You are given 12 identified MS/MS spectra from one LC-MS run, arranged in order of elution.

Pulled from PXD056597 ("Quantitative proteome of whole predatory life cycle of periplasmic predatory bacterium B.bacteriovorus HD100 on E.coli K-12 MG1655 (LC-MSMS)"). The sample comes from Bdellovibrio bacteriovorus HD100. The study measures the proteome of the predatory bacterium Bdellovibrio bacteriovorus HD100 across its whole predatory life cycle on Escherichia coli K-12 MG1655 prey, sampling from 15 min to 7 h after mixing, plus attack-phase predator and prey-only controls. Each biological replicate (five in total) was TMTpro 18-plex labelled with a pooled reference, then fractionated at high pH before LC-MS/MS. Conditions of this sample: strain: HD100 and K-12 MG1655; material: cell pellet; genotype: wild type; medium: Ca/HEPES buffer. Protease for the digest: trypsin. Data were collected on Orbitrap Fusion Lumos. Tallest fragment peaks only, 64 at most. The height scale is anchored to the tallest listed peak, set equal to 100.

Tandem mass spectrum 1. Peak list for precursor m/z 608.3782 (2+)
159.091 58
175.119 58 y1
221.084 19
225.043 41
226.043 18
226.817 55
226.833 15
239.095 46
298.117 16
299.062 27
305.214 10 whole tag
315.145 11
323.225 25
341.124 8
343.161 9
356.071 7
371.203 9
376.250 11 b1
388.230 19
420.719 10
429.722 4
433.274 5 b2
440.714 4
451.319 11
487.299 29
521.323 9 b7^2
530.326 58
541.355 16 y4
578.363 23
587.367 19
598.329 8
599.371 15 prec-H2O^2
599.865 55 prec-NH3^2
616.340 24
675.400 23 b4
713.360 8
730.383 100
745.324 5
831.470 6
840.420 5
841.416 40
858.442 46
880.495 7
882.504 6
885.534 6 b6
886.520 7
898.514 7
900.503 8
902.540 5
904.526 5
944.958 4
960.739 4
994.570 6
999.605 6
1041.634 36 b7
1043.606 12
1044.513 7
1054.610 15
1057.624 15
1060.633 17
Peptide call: (tmtpro)-AGLEPLRR
Certainty: 90%
Modifications: a TMTpro tag on the N-terminus; Bond coverage: 5 of 7

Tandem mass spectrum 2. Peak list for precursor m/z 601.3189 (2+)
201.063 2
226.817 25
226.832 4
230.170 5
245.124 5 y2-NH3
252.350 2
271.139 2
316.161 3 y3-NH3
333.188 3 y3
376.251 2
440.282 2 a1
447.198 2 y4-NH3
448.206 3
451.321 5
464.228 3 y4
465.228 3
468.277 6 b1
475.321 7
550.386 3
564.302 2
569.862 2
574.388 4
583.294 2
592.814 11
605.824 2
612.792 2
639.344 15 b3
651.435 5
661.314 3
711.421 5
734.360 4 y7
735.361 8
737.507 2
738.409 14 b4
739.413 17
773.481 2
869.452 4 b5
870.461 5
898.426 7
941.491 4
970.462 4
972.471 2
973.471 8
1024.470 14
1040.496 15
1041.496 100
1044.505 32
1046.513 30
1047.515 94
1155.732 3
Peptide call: (tmtpro)-YGNVMASR
Certainty: 90%
Modifications: a TMTpro tag on the N-terminus; Bond coverage: 4 of 7

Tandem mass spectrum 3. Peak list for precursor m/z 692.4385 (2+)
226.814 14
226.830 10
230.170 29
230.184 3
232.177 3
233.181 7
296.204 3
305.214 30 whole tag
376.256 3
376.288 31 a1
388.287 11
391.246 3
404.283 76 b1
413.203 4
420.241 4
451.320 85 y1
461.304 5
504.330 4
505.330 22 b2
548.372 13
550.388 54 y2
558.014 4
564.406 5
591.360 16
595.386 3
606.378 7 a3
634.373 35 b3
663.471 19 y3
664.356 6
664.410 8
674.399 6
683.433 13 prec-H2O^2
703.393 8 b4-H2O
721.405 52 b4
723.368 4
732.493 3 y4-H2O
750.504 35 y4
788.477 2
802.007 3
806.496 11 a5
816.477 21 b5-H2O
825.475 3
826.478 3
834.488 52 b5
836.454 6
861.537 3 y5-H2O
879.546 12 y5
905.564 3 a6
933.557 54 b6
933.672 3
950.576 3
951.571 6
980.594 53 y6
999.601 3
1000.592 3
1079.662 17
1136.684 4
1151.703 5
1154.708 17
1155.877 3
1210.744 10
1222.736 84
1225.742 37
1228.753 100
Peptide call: (tmtpro)-VTESIVK(tmtpro)
Certainty: 99%
Modifications: a TMTpro tag on the N-terminus and a TMTpro tag on K7; Bond coverage: 6 of 6

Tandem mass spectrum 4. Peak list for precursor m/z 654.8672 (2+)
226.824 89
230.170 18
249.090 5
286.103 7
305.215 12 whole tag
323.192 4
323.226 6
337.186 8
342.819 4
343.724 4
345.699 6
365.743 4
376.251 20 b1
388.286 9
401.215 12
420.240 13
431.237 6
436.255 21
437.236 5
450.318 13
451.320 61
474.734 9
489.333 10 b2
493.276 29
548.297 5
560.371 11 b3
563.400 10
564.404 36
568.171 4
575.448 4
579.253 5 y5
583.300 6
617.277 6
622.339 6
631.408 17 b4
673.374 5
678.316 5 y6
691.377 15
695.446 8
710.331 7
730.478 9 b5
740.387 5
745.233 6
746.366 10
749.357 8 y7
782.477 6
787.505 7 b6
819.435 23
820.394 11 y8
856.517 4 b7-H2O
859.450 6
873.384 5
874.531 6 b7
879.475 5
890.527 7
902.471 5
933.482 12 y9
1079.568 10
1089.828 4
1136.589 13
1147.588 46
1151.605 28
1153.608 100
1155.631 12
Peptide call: (tmtpro)-ALAAVGSMER
Certainty: 90%
Modifications: a TMTpro tag on the N-terminus; Bond coverage: 7 of 9
Likely interfering peptide: (tmtpro)-MGPTQM(ox)TDSMIK(tmtpro) [z=3] - 451.320 = y1, 493.276 = b2, 564.404 = y2, 691.377 = b4, 695.446 = y3, 782.477 = y4, 819.435 = b5

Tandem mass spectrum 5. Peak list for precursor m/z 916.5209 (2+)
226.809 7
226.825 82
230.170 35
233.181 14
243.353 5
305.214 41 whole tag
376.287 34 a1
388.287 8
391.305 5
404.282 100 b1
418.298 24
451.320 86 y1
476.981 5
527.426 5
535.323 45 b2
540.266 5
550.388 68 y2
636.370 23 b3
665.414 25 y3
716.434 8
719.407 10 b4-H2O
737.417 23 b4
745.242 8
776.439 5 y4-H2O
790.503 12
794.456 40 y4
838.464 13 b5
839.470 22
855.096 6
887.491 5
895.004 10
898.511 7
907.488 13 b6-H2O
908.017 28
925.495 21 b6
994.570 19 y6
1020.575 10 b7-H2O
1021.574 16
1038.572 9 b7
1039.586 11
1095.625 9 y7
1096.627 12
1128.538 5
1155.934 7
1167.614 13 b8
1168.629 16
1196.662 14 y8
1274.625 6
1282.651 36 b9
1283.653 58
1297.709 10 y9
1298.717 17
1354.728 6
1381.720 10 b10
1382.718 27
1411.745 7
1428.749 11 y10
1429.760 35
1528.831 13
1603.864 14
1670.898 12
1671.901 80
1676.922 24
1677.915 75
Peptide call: (tmtpro)-VMTTTSIEDVK(tmtpro)
Certainty: 99%
Modifications: a TMTpro tag on the N-terminus and a TMTpro tag on K11; Bond coverage: 10 of 10

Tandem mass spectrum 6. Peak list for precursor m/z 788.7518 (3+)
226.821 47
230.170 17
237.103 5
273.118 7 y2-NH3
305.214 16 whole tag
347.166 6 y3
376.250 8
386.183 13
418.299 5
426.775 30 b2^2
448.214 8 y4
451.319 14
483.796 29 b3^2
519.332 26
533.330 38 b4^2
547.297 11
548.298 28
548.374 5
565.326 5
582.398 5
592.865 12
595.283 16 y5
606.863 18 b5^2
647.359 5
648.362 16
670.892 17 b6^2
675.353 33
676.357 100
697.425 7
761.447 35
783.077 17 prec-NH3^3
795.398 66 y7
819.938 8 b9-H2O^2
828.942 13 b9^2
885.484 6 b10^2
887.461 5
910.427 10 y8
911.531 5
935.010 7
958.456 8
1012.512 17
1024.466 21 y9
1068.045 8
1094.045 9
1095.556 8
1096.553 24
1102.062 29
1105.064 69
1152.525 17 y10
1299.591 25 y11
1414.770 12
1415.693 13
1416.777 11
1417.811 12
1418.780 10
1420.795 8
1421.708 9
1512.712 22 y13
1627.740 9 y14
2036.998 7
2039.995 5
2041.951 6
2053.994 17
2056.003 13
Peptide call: (tmtpro)-K(tmtpro)DNVFQNDSIFTGDR
Certainty: 99%
Modifications: a TMTpro tag on the N-terminus and a TMTpro tag on K1; Bond coverage: 12 of 14

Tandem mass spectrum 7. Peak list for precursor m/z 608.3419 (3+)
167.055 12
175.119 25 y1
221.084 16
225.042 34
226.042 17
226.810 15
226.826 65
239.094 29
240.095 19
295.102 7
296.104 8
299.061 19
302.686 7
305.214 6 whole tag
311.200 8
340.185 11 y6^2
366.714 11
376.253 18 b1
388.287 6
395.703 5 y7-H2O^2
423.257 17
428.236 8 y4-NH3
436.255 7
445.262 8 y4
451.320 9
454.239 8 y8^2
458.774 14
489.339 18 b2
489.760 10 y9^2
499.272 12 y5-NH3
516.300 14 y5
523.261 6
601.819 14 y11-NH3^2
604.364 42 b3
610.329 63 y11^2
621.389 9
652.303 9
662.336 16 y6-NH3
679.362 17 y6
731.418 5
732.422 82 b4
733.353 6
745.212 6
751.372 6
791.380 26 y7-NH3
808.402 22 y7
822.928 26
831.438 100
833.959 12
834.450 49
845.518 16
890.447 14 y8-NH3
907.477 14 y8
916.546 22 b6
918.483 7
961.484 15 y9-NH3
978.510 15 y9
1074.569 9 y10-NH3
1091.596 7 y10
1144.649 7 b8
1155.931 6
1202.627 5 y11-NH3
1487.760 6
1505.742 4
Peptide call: (tmtpro)-ALDQLAVEYAGGRR
Certainty: 99%
Modifications: a TMTpro tag on the N-terminus; Bond coverage: 11 of 13

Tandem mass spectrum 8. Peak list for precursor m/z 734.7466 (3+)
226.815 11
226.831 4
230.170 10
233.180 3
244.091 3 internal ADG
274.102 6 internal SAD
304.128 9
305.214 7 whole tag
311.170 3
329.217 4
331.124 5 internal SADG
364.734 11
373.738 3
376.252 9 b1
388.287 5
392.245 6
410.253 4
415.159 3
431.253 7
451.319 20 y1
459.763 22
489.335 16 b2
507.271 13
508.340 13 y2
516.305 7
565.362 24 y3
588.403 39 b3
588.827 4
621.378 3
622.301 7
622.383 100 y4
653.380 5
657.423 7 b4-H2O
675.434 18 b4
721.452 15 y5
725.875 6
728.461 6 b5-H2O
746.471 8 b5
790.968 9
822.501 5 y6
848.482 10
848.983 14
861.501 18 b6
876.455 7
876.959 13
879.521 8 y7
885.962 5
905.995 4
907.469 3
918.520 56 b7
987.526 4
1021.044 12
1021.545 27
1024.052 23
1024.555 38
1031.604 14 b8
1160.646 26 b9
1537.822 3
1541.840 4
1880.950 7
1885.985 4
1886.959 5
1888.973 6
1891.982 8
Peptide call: (tmtpro)-ALVSADGLEYGTVGGGK(tmtpro)
Certainty: 99%
Modifications: a TMTpro tag on the N-terminus and a TMTpro tag on K17; Bond coverage: 16 of 16

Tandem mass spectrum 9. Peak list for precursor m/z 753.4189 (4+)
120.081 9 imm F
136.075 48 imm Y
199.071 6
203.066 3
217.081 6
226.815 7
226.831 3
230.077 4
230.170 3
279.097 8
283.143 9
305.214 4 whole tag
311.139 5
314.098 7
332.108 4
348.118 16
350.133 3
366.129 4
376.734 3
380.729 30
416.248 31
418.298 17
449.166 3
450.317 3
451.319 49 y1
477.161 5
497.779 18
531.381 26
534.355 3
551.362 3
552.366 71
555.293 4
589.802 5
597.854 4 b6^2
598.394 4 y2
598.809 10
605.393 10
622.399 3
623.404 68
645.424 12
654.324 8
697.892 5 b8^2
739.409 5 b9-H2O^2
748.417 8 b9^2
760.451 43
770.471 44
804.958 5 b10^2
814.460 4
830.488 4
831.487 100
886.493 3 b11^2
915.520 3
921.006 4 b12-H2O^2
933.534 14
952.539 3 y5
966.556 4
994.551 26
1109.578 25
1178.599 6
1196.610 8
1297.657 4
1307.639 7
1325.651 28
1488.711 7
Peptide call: (tmtpro)-GIK(tmtpro)DGDAETLYSLSPEQFK(tmtpro)
Certainty: 90%
Modifications: a TMTpro tag on the N-terminus, a TMTpro tag on K3 and a TMTpro tag on K19; Bond coverage: 8 of 18
Likely interfering peptide: (tmtpro)-LINDAYDSEYFATK(tmtpro) [z=3] - 531.381 = b2, 552.366 = y2, 623.404 = y3, 645.424 = b3, 760.451 = b4, 770.471 = y4, 831.487 = b5, 933.534 = y5, 994.551 = b6, 1109.578 = b7, 1196.610 = b8, 1325.651 = b9, 1488.711 = b10

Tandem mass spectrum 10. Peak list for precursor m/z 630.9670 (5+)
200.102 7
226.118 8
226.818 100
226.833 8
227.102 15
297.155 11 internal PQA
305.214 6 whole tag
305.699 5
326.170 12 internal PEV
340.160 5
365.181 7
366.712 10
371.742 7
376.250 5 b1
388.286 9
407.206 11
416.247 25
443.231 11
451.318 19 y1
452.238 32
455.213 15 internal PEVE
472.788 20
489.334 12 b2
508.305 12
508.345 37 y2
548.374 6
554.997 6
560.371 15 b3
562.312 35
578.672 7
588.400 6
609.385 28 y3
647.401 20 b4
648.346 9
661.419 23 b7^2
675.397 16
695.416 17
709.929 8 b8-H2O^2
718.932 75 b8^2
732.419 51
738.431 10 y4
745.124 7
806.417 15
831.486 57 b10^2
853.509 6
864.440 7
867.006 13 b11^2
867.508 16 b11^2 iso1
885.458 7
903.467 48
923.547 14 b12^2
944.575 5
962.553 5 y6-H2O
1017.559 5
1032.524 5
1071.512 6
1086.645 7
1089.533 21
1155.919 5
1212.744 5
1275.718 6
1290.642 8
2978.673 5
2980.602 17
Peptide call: (tmtpro)-ALASLEK(tmtpro)DPQAIPEVELETGK(tmtpro)
Certainty: 99%
Modifications: a TMTpro tag on the N-terminus, a TMTpro tag on K7 and a TMTpro tag on K21; Bond coverage: 13 of 20

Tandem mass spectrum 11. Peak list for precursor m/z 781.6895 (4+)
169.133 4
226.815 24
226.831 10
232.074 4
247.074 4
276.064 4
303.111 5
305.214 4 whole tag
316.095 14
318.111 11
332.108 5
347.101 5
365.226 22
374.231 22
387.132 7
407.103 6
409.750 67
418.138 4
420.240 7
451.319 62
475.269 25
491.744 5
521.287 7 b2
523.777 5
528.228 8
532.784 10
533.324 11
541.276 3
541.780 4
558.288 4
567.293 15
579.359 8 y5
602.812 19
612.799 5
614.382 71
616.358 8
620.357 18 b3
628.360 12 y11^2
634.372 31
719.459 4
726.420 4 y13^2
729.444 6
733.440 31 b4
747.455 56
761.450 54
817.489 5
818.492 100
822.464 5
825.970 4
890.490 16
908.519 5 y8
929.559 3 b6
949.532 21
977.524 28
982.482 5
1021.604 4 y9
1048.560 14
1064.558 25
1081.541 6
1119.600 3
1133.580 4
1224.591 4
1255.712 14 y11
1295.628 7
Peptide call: (tmtpro)-TDVLPVTDDLTPTPVPHLDLTPPPIR
Certainty: 90%
Modifications: a TMTpro tag on the N-terminus; Bond coverage: 9 of 25

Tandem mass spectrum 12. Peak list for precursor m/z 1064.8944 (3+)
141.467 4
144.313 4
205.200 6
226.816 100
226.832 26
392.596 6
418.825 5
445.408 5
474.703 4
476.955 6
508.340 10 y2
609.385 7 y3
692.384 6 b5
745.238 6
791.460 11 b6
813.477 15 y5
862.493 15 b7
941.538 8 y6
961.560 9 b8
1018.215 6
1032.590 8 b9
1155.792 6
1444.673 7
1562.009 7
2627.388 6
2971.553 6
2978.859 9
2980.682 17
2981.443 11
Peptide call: (tmtpro)-ATSAGVAVAASNGTWDFELVQGFTGK(tmtpro)
Certainty: 90%
Modifications: a TMTpro tag on the N-terminus and a TMTpro tag on K26; Bond coverage: 9 of 25